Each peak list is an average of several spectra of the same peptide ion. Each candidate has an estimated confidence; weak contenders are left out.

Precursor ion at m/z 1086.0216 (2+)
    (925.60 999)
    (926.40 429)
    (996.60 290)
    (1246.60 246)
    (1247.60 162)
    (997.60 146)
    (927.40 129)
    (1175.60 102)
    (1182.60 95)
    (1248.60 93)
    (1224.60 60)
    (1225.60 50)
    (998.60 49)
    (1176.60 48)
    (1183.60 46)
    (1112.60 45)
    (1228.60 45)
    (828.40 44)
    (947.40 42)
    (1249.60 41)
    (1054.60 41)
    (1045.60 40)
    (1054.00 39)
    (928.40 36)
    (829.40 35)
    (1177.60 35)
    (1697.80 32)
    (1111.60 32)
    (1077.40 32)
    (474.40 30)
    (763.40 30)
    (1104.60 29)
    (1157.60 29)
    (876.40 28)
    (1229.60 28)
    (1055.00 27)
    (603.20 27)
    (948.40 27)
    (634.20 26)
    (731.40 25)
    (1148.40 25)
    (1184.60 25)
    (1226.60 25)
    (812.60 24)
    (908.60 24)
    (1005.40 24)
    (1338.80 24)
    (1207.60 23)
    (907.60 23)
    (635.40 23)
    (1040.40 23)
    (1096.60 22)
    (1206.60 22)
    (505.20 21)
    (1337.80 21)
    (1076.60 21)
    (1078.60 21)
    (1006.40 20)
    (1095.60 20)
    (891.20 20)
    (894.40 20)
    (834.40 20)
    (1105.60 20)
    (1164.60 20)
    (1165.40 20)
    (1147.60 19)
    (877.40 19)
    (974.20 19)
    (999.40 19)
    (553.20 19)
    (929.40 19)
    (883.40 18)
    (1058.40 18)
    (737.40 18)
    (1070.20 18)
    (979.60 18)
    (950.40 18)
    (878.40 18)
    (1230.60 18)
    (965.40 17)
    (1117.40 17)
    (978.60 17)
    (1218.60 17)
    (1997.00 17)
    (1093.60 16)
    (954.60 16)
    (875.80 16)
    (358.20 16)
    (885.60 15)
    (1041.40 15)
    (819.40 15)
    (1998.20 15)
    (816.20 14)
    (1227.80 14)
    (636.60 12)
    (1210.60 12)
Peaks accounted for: y4 474.40 | y5 603.20 | y6 731.40 | y7 828.40 | y8 925.60 | y9 996.60 | y10 1095.60 | y11 1224.60 | y12 1337.80 | b7 834.40 | b8 947.40 | b9 1076.60 | b10 1175.60 | b11 1246.60 | b15 1697.80 | b18 1997.00 | y11-H2O 1206.60 | y11-NH3 1207.60 | b10-H2O 1157.60 | b11-H2O 1228.60 | y8 iso1 926.40 | b8 iso1 948.40 | y9 iso1 997.60 | b10 iso1 1176.60 | y11 iso1 1225.60 | b11 iso1 1247.60 | b18 iso1 1998.20
Top candidate: APLM(ox)M(ox)EEIEVAPPQEGEIR
Chance of being right: 99%
PTMs: oxidation on M4 and oxidation on M5 | Chemical formula: C92H151N23O33S2 | Monoisotopic mass: 2170.0286 Da | Bonds covered: 10 of 18 | Order not shown by the fragments: A1-E7, G16-I18

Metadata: The sample under study is from Danio rerio. MS/MS fragmentation: CID. Fragment m/z values are accurate only to about 0.5.